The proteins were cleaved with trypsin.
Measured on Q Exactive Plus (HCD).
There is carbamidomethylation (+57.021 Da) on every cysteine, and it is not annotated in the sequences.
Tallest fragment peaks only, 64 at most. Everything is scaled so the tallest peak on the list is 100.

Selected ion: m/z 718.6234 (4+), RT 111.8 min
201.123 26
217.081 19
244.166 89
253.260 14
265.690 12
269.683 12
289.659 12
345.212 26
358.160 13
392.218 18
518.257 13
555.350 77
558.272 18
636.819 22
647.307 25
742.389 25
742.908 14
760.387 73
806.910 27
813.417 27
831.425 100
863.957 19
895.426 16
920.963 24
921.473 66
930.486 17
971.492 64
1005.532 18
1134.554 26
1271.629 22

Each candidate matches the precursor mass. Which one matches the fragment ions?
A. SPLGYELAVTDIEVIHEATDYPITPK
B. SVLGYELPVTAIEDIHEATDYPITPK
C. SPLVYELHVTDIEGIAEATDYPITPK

Answer: A
Matches among the b and y ions: 15 for A, 6 for B and 5 for C.

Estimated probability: 0.98
Peak annotations:
201.12 → int(VT)
217.08 → int(TD)
244.17 → y2
345.21 → y3
358.16 → int(DIE)
518.26 → b5
555.35 → y5
647.31 → b6
742.39 → y13^2
760.39 → b7
806.91 → y14^2
813.42 → b8-H2O
831.43 → b8
920.96 → y16^2
930.49 → b9
971.49 → y17^2
1005.53 → y9
1134.55 → y10
1271.63 → y11